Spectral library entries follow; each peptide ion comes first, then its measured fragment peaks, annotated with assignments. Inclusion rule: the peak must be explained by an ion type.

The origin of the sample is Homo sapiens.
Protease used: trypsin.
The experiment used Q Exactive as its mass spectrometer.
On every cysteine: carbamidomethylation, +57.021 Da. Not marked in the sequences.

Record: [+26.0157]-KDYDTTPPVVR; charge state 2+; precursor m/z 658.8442
<pre>
127.122/31.3 a1
136.075/8.7 imm(Y)
155.118/48.4 b1
158.092/10.8 y1-NH3
175.119/62.1 y1
252.134/10.3 b2-H2O
253.117/18.3 b2-NH3
270.144/47.3 b2
393.249/9.2 internal-PPVV
405.215/7.4 a3
433.207/14.6 b3
470.308/7.8 y4
531.208/11.8 b4-NH3
548.235/12.6 b4
550.334/17.4 y5-NH3
567.362/100.0 y5
650.333/91.8 precursor-NH3^2
668.408/31.4 y6
732.320/8.8 b6-H2O
769.456/89.9 y7
884.483/44.0 y8
1047.546/67.6 y9
1162.575/43.3 y10
</pre>
Certainty: 0.90